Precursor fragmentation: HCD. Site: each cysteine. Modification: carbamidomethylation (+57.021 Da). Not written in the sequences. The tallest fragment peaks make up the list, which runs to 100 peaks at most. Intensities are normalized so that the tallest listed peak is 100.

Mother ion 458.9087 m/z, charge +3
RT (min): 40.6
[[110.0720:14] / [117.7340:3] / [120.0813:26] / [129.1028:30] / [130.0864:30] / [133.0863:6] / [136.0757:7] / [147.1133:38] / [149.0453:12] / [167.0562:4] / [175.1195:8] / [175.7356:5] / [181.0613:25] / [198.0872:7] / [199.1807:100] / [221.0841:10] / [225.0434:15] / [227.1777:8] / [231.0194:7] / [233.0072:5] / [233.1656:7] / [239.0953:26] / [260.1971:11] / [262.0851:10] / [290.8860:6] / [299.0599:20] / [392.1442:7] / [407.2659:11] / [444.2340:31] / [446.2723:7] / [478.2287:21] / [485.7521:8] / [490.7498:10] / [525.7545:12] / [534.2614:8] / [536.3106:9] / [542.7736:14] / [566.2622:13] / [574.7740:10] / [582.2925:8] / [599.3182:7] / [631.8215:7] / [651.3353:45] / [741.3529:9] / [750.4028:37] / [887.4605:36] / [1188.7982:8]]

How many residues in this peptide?
A total of 11 residues.

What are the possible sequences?
LINM[Oxidation]HVDEFLK - very high, 99%

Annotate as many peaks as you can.
199.1807 a2, 651.3353 y5, 147.1133 y1, 750.4028 y6, 887.4605 y7, 444.2340 y7++, 130.0864 y1-NH3, 129.1028 y1-H2O, 120.0813 immonium F, 110.0720 immonium H, 542.7736 y9-CH4SO++, 566.2622 y9-NH3++, 260.1971 y2, 407.2659 y3, 262.0851 int(NM[Oxidation]), 574.7740 y9++, 536.3106 y4, 227.1777 b2, 392.1442 int(DEF)

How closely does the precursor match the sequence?
The theoretical m/z is 458.9077, which gives an error of +2.1 ppm.

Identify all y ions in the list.
y1, y2, y3, y4, y5, y6, y7 and y9.

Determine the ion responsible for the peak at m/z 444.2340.
The signal at m/z 444.2340 corresponds to y7++, namely the last 7 residues (HVDEFLK), charge 2+.

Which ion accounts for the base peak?
At m/z 199.1807: a2, corresponding to the first 2 residues (LI), charge 1+, minus CO.